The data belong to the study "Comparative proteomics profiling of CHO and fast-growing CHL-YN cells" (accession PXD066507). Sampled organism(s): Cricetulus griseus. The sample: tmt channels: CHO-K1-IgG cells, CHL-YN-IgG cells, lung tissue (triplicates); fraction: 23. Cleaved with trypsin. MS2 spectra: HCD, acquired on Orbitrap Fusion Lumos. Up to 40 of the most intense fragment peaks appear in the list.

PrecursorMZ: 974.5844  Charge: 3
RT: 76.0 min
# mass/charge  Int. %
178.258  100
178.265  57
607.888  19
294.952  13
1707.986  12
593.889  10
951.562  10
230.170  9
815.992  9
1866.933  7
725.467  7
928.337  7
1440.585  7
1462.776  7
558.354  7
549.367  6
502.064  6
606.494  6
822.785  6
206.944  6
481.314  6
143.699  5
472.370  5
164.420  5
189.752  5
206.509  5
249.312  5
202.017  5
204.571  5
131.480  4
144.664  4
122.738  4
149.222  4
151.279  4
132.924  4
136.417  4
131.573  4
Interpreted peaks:
607.888: b8^2
1707.986: y16
951.562: y9
230.170: intact tag
815.992: b12^2
725.467: y7
558.354: b7^2
481.314: b5^2
Match: (tmt)-GGIFK(tmt)PGVPAFTVLQPEGPLAVLR (good, 90%)
Formula: C133[13C]8H227N31[15N]2O33; Calculated mass: 2920.7308 Da; Explained intensity: 20%; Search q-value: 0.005; Precursor neutral mass: 2920.731 Da